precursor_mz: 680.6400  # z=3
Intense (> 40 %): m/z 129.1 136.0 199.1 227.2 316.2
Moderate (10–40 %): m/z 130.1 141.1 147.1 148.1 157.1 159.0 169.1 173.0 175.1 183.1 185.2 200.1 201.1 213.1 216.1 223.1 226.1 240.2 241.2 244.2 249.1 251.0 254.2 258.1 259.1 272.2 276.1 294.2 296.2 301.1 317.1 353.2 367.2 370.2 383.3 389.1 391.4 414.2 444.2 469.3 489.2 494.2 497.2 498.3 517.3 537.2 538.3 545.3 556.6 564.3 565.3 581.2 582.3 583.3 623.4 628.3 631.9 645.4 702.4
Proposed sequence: LLSASQLS[Phospho]AEEEEEKPAE 40%; or LLS[Phospho]ASQLSAEEEEEKPAE 30%; or LLSAS[Phospho]QLSAEEEEEKPAE 20%
Protein match: Homeobox protein Hox-B6 (Hoxb6, P09023); Taxon: Mus musculus
Fragment matches (top candidate): a(2) (199.1); b(2) (227.2); y(3) (316.2); b(4)-H2O (367.2); y(4) (444.2); y(9)++ (545.3); b(6)-H2O (582.3); y(6) (702.4)

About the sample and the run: Sampled organism(s): Mus musculus. MS/MS acquired on Orbitrap Fusion Lumos. Expect fragment mass errors of up to 0.5 m/z.